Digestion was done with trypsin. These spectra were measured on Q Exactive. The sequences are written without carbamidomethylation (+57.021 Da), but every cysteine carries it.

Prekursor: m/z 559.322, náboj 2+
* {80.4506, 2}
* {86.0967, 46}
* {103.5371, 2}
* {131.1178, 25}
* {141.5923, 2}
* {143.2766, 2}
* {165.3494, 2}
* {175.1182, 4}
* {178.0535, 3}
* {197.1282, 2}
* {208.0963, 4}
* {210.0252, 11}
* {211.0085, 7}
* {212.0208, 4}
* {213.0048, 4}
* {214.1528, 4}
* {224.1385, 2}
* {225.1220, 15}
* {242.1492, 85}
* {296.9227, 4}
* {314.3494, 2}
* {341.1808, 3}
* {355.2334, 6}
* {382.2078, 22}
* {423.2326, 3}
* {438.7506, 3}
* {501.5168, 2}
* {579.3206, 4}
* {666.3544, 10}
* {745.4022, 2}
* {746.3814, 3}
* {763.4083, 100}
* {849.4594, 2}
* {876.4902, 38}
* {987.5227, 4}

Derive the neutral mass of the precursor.
1116.629 Da, which is the difference m/z − 1.00728 multiplied by 2.

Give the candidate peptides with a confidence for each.
LQLPSGVFTR - 99%

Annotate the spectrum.
ion	m/z
immonium L/I	86.10
y(1)	175.12
a(2)	214.15
b(2)-18	224.14
b(2)-17	225.12
b(2)	242.15
internal PSGV	341.18
b(3)	355.23
y(7)(2+)	382.21
y(3)	423.23
y(8)(2+)	438.75
y(5)	579.32
y(6)	666.35
y(7)-18	745.40
y(7)-17	746.38
y(7)	763.41
y(8)	876.49
y(9)-17	987.52

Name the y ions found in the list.
y1, y3, y5, y6, y7 and y8.

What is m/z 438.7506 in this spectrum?
The ion at m/z 438.7506 is y(8)(2+), corresponding to the last 8 residues (LPSGVFTR), charge 2+.

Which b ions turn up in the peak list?
b2 and b3.